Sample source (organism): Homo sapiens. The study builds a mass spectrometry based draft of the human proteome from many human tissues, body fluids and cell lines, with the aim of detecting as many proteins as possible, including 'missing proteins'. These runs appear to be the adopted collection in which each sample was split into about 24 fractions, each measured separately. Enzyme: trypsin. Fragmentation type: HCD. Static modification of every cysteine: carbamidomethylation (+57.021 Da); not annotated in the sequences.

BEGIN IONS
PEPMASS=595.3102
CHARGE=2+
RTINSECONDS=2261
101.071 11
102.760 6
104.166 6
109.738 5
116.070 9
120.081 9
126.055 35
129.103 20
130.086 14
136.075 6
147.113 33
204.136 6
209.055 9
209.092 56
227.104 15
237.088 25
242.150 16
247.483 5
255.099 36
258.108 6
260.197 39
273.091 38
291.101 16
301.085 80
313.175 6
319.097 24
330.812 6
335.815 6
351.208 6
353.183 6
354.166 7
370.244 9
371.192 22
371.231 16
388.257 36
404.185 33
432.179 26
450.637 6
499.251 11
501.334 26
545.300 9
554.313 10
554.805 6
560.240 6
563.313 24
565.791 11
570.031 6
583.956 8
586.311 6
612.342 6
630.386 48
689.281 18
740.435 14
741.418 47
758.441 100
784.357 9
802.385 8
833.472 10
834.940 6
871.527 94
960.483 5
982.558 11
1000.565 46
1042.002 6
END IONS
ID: (+42.01)-M(+15.99)ELQEIQLK
Confidence in the match: 50%
Competing matches: (+42.01)-M(+15.99)EIQEIQLK (prob. 50%)
The sequence fits with Ile and with Leu.
Assignments under the best match: 147.113 y1, 260.197 y2, 388.257 y3, 501.334 y4, 630.386 y5, 758.441 y6, 871.527 y7, 1000.565 y8, 319.097 b2, 432.179 b3, 560.240 b4, 689.281 b5, 129.103 y1-H2O, 130.086 y1-NH3, 370.244 y3-H2O, 371.231 y3-NH3, 740.435 y6-H2O, 741.418 y6-NH3, 982.558 y8-H2O, 255.099 b2-CH4SO, 301.085 b2-H2O, 784.357 b6-H2O, 291.101 a2, 404.185 a3, 563.313 parent-CH4SO^2+, 586.311 parent-H2O^2+, 242.150 int LQ, 258.108 int QE, 353.183 int ELQ-H2O, 371.192 int ELQ, 499.251 int QEIQ, 101.071 immonium Q